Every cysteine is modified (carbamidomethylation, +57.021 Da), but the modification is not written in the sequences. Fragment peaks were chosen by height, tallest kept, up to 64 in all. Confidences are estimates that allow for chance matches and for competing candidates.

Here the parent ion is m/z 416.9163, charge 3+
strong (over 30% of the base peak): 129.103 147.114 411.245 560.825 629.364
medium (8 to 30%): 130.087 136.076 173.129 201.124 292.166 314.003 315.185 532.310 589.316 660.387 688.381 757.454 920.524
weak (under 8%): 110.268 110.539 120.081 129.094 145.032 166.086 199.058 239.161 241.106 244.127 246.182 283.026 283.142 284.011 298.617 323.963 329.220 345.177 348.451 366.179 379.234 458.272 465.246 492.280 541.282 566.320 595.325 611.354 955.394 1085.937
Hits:
#1 KSIYKPGQTVK, probability 99%
Molecular formula: C57H97N15O16; Mass error: +2.6 ppm; Order not shown by the fragments: S2-I3, G7-T9
Identified fragments: 129.10 [y1-H2O] | 130.09 [y1-NH3] | 136.08 [immonium Y] | 147.11 [y1] | 173.13 [internal SI-CO] | 201.12 [internal SI] | 246.18 [y2] | 283.14 [internal PGQ] | 292.17 [internal YK] | 315.19 [y6²⁺] | 329.22 [b3] | 379.23 [y7²⁺] | 411.25 [precursor-NH3³⁺] | 492.28 [b4] | 532.31 [y5] | 560.83 [y10²⁺] | 611.35 [y6-H2O] | 629.36 [y6] | 757.45 [y7] | 920.52 [y8]

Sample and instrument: Biological source: Homo sapiens. Ion dissociation was performed by HCD.